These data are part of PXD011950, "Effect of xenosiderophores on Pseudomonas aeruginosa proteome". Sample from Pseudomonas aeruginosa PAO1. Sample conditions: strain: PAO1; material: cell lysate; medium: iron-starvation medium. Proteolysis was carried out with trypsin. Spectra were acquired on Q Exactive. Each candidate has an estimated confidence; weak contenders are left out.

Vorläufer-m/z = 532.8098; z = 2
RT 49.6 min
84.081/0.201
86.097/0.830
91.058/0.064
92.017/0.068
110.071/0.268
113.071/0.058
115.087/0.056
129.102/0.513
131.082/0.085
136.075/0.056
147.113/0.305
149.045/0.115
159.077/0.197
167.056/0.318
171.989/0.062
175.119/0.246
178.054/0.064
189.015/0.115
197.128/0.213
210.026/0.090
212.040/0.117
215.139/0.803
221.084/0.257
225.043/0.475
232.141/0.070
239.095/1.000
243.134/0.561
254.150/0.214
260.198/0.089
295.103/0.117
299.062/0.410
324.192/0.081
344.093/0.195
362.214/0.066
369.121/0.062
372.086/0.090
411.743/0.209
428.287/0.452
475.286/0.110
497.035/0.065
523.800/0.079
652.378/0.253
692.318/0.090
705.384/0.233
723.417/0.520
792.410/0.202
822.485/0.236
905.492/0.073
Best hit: ELVASHPALK - 0.99
PTMs: none
Formula: C48H81N13O14
Theoretical neutral mass: 1063.6026 Da
Error: +2.3 ppm
Bonds covered: 6 of 9
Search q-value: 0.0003
Source protein: Methyltransferase type 11 domain-containing protein (PA0558, Q9I5X8)
Location: 227-236
Species: Pseudomonas aeruginosa
Order not shown by the fragments: E1-L2, S5-H6, P7-A8
Fragment annotation:
m/z 84.08: imm. K-NH3
m/z 86.10: imm. L/I
m/z 110.07: imm. H
m/z 129.10: y1-H2O
m/z 131.08: int(AS-CO)
m/z 147.11: y1
m/z 159.08: int(AS)
m/z 215.14: a2
m/z 243.13: b2
m/z 260.20: y2
m/z 324.19: b3-H2O
m/z 362.21: y7(2+)
m/z 411.74: y8(2+)
m/z 428.29: y4
m/z 523.80: parent-H2O(2+)
m/z 652.38: y6
m/z 723.42: y7
m/z 822.49: y8